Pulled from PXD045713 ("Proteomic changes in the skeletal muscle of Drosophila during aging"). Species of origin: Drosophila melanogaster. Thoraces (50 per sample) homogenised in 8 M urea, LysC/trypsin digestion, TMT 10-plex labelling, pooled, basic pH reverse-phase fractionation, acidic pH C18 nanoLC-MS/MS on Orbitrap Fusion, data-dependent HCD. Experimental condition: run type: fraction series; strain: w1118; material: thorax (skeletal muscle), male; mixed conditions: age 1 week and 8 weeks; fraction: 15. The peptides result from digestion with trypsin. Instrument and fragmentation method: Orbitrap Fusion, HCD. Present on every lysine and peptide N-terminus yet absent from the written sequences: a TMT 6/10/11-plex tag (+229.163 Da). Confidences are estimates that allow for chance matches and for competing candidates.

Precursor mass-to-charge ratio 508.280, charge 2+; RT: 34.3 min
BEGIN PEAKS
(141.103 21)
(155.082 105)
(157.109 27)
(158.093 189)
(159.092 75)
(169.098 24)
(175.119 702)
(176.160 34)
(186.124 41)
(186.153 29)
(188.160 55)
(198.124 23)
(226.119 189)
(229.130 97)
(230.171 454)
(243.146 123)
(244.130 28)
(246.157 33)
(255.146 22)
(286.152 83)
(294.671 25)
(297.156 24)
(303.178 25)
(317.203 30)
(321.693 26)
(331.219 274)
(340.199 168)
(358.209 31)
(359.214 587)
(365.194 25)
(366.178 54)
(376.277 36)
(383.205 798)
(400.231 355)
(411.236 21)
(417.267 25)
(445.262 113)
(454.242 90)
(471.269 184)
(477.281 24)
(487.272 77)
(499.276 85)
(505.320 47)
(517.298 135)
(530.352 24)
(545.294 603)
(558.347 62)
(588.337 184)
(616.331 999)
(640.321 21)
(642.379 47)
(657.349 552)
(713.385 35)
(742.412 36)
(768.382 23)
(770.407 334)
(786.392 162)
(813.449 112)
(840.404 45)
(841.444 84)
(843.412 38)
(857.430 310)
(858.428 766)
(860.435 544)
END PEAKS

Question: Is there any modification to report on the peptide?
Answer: Nope.

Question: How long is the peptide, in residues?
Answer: It contains 7 residues.

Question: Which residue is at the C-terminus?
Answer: R, arginine.

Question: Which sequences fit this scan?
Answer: EWAPGAR - 99%

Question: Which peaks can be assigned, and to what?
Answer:
m/z 175.119: y1
m/z 246.157: y2
m/z 303.178: y3
m/z 400.231: y4
m/z 471.269: y5
m/z 657.349: y6
m/z 359.214: b1
m/z 545.294: b2
m/z 616.331: b3
m/z 713.385: b4
m/z 770.407: b5
m/z 841.444: b6
m/z 157.109: y1-18
m/z 158.093: y1-17
m/z 229.130: y2-17
m/z 286.152: y3-17
m/z 383.205: y4-17
m/z 454.242: y5-17
m/z 640.321: y6-17
m/z 331.219: a1
m/z 517.298: a2
m/z 588.337: a3
m/z 742.412: a5
m/z 813.449: a6
m/z 499.276: precursor-18^2
m/z 141.103: internal AP-28
m/z 155.082: internal PG
m/z 169.098: internal AP
m/z 226.119: internal APG
m/z 297.156: internal APGA
m/z 159.092: Imm-W
m/z 230.171: tag ion

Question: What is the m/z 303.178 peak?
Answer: m/z 303.178: y3, the last 3 residues (GAR), charge 1+.